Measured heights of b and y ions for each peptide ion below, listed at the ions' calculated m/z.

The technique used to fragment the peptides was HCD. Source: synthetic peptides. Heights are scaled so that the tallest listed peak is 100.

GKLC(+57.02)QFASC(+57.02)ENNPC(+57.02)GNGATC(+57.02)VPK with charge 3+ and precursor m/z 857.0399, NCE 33
- 244.166|100 "y2"
- 1160.519|47 "y11"
- 580.763|40 "y11^2+"
- 903.435|36 "y9"
- 732.371|20 "y7"
- 1063.466|19 "y10"
- 805.403|16 "b7"
- 186.124|15 "b2"
- 734.365|13 "b6"
- 147.113|11 "y1"
- 604.312|10 "y5"
- 343.234|9 "y3"
- 1409.594|8 "b12"
- 892.435|7 "b8"
- 846.414|7 "y8"
- 1181.508|7 "b10"
- 918.377|7 "y17^2+"
- 503.265|6 "y4"
- 299.208|6 "b3"
- 459.238|6 "b4"
- 1295.551|6 "b11"
- 1052.465|6 "b9"
- 587.297|5 "b5"
- 919.374|4 "b16^2+"

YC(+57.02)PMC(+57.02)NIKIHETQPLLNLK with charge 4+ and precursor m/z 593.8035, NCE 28
- 683.704|100 "y17^3+"
- 697.461|28 "y6"
- 324.101|26 "b2"
- 911.006|11 "y15^2+"
- 737.048|8 "y18^3+"
- 349.234|7 "y6^2+"
- 374.240|5 "y3"
- 147.113|5 "y1"
- 976.526|5 "y16^2+"
- 926.567|4 "y8"
- 487.324|4 "y4"
- 596.838|4 "y10^2+"
- 260.197|3 "y2"
- 717.427|3 "y12^2+"
- 830.991|3 "y14^2+"
- 1055.609|2 "y9"
- 653.380|1 "y11^2+"
- 1192.668|1 "y10"
- 773.969|1 "y13^2+"
- 600.408|1 "y5"
- 825.519|1 "y7"

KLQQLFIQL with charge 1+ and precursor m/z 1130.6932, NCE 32
- 871.540|100 "b7"
- 758.456|85 "b6"
- 611.388|51 "b5"
- 999.599|37 "b8"
- 498.303|20 "b4"
- 370.245|8 "b3"
- 761.456|6 "y6"
- 260.160|5 "y2"

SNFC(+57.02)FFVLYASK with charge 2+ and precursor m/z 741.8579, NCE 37
- 202.082|100 "b2"
- 468.245|40 "y4"
- 305.182|39 "y3"
- 234.145|35 "y2"
- 581.329|32 "y5"
- 349.151|29 "b3"
- 827.466|24 "y7"
- 147.113|19 "y1"
- 680.398|16 "y6"
- 974.535|15 "y8"
- 1134.565|9 "y9"
- 1281.634|2 "y10"

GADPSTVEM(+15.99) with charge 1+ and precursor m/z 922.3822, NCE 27
- 628.294|100 "b7"
- 679.297|77 "y6"
- 757.336|36 "b8"
- 529.225|24 "b6"
- 394.164|23 "y3"
- 295.096|22 "y2"
- 495.212|17 "y4"
- 794.324|16 "y7"
- 166.053|9 "y1"
- 341.146|6 "b4"
- 428.178|5 "b5"
- 244.093|3 "b3"